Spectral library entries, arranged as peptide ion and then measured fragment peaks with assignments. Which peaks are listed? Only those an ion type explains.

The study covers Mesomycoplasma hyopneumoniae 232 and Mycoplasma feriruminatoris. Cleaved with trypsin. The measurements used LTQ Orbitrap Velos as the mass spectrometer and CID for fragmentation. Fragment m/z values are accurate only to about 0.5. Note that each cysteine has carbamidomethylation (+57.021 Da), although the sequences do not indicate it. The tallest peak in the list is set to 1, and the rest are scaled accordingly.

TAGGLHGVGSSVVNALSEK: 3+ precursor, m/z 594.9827
363.2,0.13 y(3)
453.7,0.10 b(11)-H2O^2+
476.3,0.14 y(4)
503.4,0.26 b(12)-H2O^2+
512.2,0.13 b(12)^2+
547.5,0.16 y(5)
548.3,0.05 y(5) isotope
561.7,0.12 y(18)^3+ or b(13)^2+
645.4,0.05 b(15)-H2O^2+
654.5,0.18 b(15)^2+
661.4,0.53 y(6)
662.4,0.14 y(6) isotope
693.4,0.05 b(8)
702.0,0.07 b(16)-H2O^2+
711.0,0.21 b(16)^2+
760.5,0.63 y(7)
761.5,0.16 y(7) isotope
806.1,1.00 y(17)^2+
837.5,0.06 b(10)
859.6,0.06 y(8)
906.5,0.10 b(11)-H2O
924.6,0.06 b(11)
1005.5,0.06 b(12)-H2O
1023.5,0.10 b(12)
ID confidence: 0.99